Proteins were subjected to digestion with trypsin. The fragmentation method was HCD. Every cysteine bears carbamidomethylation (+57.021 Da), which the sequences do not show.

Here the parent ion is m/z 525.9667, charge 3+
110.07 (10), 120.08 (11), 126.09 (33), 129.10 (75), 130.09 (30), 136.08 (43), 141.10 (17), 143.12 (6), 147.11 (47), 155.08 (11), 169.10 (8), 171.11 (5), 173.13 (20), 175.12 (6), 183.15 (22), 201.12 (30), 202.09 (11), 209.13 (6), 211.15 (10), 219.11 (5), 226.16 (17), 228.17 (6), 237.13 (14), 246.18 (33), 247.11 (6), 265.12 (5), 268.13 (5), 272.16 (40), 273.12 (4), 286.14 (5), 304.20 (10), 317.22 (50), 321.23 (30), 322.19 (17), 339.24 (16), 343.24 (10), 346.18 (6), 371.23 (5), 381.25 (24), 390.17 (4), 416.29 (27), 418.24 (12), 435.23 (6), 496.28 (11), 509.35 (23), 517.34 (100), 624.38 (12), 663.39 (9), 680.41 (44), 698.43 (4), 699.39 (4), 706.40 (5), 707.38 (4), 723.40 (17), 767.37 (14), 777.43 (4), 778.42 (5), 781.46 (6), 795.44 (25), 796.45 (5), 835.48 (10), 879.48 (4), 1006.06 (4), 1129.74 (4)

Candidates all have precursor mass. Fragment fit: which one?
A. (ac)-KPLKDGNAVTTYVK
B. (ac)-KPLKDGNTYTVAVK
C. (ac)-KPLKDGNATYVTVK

The answer is B, (ac)-KPLKDGNTYTVAVK. Count of matched b and y ions: 7 for A, 11 for B and 7 for C.

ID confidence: confident, 98%
Marked peaks: y5 at 517.34; y1-H2O at 129.10; y3 at 317.22; y1 at 147.11; y6 at 680.41; immonium Y at 136.08; internal TVA at 272.16; y2 at 246.18; y1-NH3 at 130.09; internal TV at 201.12; y4 at 416.29; b7 at 795.44; b3 at 381.25; b4 at 509.35; internal PL-CO at 183.15; internal TV-CO at 173.13; internal PLK at 339.24; internal TY-CO at 237.13; b5 at 624.38; internal PL at 211.15; b6-H2O at 663.39; a1 at 143.12; internal YTVA at 435.23; internal TY-H2O at 247.11; y2-H2O at 228.17; internal TY at 265.12; internal TVAV at 371.23; b7-NH3 at 778.42; b1 at 171.11; internal GNT at 273.12; b7-H2O at 777.43